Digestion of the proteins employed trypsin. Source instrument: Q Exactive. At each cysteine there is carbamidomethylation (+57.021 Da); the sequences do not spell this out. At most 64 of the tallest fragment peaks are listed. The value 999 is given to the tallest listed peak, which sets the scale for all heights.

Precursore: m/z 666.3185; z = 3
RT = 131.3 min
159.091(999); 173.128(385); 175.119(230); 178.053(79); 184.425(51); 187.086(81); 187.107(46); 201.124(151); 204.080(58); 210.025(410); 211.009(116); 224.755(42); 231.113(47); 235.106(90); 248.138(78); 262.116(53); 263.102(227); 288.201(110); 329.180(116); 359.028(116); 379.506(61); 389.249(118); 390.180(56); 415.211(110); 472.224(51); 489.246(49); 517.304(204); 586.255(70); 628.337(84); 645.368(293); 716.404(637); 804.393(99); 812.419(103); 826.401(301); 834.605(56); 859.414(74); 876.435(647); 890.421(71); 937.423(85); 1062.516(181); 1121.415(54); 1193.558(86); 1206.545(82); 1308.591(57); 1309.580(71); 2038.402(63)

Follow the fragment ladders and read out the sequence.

Since the precursor at m/z 666.3185 has charge 3+, its neutral mass is 1995.934 Da.

The y series is read from the C-terminus and starts from water plus a proton (19.018):
y1 175.119: +156.101 = R
y2 288.201: +113.082 = L/I
y3 389.249: +101.048 = T
y4 517.304: +128.055 = Q
y5 645.368: +128.064 = Q
y6 716.404: +71.036 = A
y7 876.435: +160.031 = C(+57.02)
y8 1062.516: +186.081 = W
y9 1193.558: +131.042 = M
y10 1308.591: +115.033 = D
Remaining mass between the last y ion and MH+: 688.35 = a stretch that the mass alone does not identify

The b ladder begins at 1.007 (a proton) and is read from the N-terminus:
b2 201.124: +200.117 = perhaps L/I + S, or T + V (order unknown)
b3 329.180: +128.056 = Q
b 804.393: +475.213 = a stretch that the mass alone does not identify

Joining the ladders at b 329.180 and y 1308.591: 360.18 = a stretch that the mass alone does not identify

Result: <gap 200.117>Q<gap 360.18>DMWCAQQTLR, incomplete where a mass is shown. Read L as L or I.

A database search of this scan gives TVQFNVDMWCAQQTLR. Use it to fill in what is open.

- TV: calculated 200.116, observed 200.117
- FNV: calculated 360.180, observed 360.18
Its calculated mass is 1995.930 Da, and the precursor gives 1995.934.

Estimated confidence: 0.99
Fragment ions: 159.091 (immonium W), 173.128 (a2), 175.119 (y1), 201.124 (b2), 288.201 (y2), 329.180 (b3), 389.249 (y3), 390.180 (internal-QFN), 489.246 (internal-VQFN), 517.304 (y4), 628.337 (y5-NH3), 645.368 (y5), 716.404 (y6), 804.393 (b7), 859.414 (y7-NH3), 876.435 (y7), 1062.516 (y8), 1193.558 (y9), 1308.591 (y10)